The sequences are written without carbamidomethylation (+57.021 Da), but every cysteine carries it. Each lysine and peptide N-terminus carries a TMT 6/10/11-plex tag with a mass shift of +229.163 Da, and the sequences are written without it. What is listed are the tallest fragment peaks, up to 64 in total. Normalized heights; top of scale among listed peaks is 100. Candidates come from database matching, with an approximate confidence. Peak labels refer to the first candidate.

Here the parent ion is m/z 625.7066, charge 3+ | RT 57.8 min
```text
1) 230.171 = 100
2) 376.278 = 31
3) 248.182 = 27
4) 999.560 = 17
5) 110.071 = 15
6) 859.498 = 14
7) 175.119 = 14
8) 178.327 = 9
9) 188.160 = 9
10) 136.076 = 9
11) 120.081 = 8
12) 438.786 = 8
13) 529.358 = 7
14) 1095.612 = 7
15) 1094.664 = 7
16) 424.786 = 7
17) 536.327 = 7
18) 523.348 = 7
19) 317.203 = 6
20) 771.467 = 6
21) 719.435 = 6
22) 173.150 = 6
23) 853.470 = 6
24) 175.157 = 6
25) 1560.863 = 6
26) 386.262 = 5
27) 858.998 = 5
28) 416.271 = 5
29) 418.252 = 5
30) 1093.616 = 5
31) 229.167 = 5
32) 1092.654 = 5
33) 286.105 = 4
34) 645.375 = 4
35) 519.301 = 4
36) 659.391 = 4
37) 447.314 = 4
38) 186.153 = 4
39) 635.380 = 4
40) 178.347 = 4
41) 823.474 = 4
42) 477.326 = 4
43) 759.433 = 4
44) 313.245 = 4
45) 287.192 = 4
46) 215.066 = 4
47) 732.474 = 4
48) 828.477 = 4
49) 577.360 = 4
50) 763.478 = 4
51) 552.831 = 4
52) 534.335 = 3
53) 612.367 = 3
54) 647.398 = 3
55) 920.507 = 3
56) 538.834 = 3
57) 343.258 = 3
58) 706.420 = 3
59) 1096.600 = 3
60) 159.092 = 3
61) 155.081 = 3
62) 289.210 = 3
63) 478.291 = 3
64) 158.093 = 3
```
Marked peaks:
120.081 imm F
230.171 cleaved tag
289.210 a1
317.203 b1
376.278 y1
418.252 b2
438.786 b4++
519.301 b3
523.348 y2
552.831 b6++
771.467 y4
999.560 y6
Likeliest peptide: STTKPMFTFK
Posterior probability: 0.99
Formula: C79[13C]12H146N15[15N]3O21S; Error: +1.9 ppm; Intensity explained: 40%; Cleavages seen: 7 of 9; Organism: Homo sapiens; Precursor neutral mass: 1874.098 Da; Residues whose order the peaks leave open: P5-M6, F7-T8

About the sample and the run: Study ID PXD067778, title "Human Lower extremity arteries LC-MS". Organism(s): Homo sapiens. Recorded for this sample: material: lower extremity artery. Enzymatic digestion was performed using trypsin. Instrument: TripleTOF 5600, HCD.